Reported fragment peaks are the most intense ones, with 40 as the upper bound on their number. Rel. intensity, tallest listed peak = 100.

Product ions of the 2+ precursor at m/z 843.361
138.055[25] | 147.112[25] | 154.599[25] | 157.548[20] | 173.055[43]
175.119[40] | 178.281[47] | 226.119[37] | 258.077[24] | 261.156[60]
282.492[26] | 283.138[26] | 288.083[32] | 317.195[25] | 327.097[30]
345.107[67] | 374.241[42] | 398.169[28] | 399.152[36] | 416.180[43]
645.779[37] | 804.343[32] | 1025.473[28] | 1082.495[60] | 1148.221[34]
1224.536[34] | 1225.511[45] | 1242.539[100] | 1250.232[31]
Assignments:
1242.539 → y11
345.107 → b4
1082.495 → y10
261.156 → y2
1225.511 → y11-NH3
173.055 → b2
374.241 → y3
1224.536 → y11-H2O
288.083 → b3
327.097 → b4-H2O
1025.473 → y9
147.112 → y1
Ranking:
  DGDGVC[+57.0215]GSDGQTYINK [99%]
Backbone bonds with an ion: 9 of 15; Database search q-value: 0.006; Precursor neutral mass: 1684.707 Da; Residues the ladder does not order: D1-G2, S8-Y13

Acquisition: Digestion enzyme: trypsin. Instrument = Orbitrap Fusion Lumos.